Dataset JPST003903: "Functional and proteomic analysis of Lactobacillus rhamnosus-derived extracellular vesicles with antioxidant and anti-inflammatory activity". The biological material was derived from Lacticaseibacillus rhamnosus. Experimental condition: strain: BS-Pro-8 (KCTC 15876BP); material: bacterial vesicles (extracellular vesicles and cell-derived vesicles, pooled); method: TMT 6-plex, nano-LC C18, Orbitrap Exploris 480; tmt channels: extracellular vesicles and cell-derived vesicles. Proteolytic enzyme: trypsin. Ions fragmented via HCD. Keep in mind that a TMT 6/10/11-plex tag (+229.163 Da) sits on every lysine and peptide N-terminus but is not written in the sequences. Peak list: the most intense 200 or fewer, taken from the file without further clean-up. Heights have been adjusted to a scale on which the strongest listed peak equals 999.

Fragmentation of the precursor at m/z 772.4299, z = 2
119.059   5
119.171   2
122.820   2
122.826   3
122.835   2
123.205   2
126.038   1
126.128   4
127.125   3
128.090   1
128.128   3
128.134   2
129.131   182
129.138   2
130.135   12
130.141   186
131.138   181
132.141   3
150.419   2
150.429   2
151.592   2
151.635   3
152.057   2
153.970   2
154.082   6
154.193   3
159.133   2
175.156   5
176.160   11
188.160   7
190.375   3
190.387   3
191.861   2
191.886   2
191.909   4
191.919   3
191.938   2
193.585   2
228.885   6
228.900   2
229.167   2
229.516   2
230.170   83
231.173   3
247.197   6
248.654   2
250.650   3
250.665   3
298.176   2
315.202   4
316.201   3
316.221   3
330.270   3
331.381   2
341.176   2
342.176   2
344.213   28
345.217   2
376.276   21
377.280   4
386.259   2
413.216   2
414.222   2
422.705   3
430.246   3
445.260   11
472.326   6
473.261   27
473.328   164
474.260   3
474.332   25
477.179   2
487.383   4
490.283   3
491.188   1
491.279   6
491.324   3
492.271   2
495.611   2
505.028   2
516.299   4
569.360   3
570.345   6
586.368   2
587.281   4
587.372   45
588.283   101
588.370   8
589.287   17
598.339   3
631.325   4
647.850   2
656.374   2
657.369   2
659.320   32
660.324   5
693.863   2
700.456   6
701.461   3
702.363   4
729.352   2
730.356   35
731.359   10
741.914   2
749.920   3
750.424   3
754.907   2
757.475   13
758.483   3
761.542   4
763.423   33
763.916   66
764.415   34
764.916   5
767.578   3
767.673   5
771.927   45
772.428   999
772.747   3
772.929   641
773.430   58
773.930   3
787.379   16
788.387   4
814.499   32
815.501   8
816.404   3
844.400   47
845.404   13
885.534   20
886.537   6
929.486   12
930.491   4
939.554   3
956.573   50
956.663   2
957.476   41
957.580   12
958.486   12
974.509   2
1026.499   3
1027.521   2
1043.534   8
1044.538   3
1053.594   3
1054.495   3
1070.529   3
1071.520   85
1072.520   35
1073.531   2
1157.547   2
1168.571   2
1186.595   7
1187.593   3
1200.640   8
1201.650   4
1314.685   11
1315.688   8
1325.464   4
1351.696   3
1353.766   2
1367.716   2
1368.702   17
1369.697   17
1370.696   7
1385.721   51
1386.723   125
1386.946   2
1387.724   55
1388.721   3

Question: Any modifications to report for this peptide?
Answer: Nope.

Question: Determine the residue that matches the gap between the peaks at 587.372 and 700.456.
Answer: The interval measures 113.084 and matches leucine or isoleucine (L/I), residue mass 113.084.

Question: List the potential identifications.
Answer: NEDAAGGINPK
Match confidence: confident, 99%

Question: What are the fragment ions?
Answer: 126.128 (tag reporter) | 127.125 (tag reporter) | 128.128 (tag reporter) | 128.134 (tag reporter) | 129.131 (tag reporter) | 129.138 (tag reporter) | 130.135 (tag reporter) | 130.141 (tag reporter) | 131.138 (tag reporter) | 132.141 (tag reporter iso1) | 230.170 (cleaved tag) | 231.173 (cleaved tag iso1) | 316.221 (a1) | 342.176 (internal GGIN) | 344.213 (b1) | 345.217 (b1 iso1) | 376.276 (y1) | 377.280 (y1 iso1) | 445.260 (a2) | 473.328 (y2) | 474.332 (y2 iso1) | 569.360 (y3-H2O) | 570.345 (y3-NH3) | 587.372 (y3) | 588.283 (b3) | 588.370 (y3 iso1) | 589.287 (b3 iso1) | 631.325 (a4) | 659.320 (b4) | 660.324 (b4 iso1) | 700.456 (y4) | 701.461 (y4 iso1) | 702.363 (a5) | 730.356 (b5) | 731.359 (b5 iso1) | 757.475 (y5) | 758.483 (y5 iso1) | 763.423 (precursor-H2O(2+)) | 763.916 (precursor-NH3(2+)) | 764.415 (precursor-NH3(2+) iso1) | 764.916 (precursor-NH3(2+) iso2) | 772.428 (precursor(2+)) | 772.929 (precursor(2+) iso1) | 773.430 (precursor(2+) iso2) | 773.930 (precursor(2+) iso3) | 787.379 (b6) | 788.387 (b6 iso1) | 814.499 (y6) | 815.501 (y6 iso1) | 816.404 (a7) | 844.400 (b7) | 845.404 (b7 iso1) | 885.534 (y7) | 886.537 (y7 iso1) | 929.486 (a8) | 930.491 (a8 iso1) | 939.554 (y8-NH3) | 956.573 (y8) | 957.476 (b8) | 957.580 (y8 iso1) | 958.486 (b8 iso1) | 1043.534 (a9) | 1044.538 (a9 iso1) | 1053.594 (y9-H2O) | 1054.495 (b9-NH3) | 1071.520 (b9) | 1072.520 (b9 iso1) | 1073.531 (b9 iso2) | 1168.571 (b10) | 1200.640 (y10) | 1201.650 (y10 iso1)